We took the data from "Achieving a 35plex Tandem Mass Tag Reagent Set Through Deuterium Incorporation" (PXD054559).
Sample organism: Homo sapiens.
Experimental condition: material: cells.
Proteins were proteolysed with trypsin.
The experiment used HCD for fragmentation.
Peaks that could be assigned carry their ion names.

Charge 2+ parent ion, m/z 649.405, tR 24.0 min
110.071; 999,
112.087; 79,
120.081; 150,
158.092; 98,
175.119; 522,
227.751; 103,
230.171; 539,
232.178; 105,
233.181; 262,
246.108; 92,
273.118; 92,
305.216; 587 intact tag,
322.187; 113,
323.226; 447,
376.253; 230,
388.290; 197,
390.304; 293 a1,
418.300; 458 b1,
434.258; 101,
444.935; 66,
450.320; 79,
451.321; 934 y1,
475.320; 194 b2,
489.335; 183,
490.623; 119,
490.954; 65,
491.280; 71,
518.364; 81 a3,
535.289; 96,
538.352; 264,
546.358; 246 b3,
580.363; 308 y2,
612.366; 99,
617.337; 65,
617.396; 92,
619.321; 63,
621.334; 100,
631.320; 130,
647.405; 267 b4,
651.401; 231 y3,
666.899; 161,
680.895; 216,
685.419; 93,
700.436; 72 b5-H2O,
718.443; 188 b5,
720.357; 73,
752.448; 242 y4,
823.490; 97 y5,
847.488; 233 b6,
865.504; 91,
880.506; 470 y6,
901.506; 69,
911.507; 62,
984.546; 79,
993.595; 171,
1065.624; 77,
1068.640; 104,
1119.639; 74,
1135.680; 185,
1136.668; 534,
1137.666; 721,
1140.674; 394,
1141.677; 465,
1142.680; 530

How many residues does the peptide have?
7 residues long.

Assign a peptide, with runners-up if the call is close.
[TMTpro]-LGATAEK[TMTpro] (0.99)

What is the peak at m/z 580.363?
The peak at m/z 580.363 comes from y2, that is, the last 2 residues (EK), charge 1+.

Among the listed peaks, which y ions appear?
y1, y2, y3, y4, y5 and y6.

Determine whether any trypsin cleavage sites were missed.
It has none.

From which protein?
Vinculin (VCL, P18206), residues 640 to 646.